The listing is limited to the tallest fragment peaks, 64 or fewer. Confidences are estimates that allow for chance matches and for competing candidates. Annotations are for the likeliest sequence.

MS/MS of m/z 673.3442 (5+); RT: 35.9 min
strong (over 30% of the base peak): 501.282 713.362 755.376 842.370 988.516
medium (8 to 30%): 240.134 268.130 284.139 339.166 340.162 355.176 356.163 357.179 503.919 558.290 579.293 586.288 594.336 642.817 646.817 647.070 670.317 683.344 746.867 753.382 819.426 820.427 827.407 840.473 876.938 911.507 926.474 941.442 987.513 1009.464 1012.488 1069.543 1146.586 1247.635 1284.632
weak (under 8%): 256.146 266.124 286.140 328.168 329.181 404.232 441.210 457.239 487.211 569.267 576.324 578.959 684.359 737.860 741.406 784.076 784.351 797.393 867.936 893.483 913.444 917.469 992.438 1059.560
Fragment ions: int(DVA) at 286.14, int(QTV) at 329.18, int(PQN) at 340.16, int(PWA) at 355.18, y3 at 404.23, int(PQNT) at 441.21, y4 at 501.28, y14³⁺ at 503.92, y12²⁺ at 642.82, y6 at 713.36, y14-NH3²⁺ at 746.87, y14²⁺ at 755.38, y7 at 827.41, y10 at 1069.54, y12 at 1284.63
Plausible peptides:
#1 [Acetyl]-C[Carbamidomethyl]LVEKGDVAFVKHQTVPQNTGGKNPDPWAK [60%]
Precursor neutral mass: 3361.685 Da

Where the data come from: Material from Homo sapiens was analysed. Conditions of this sample: strain: primary adipose-derived stem cells; medium: StemPro E8 serum- and albumin-free medium; time: 24 h preconditioning; method: nanoUPLC C18 reversed phase, Q Exactive Plus, positive mode, label-free. The sample was digested using trypsin. Fragmentation technique: HCD.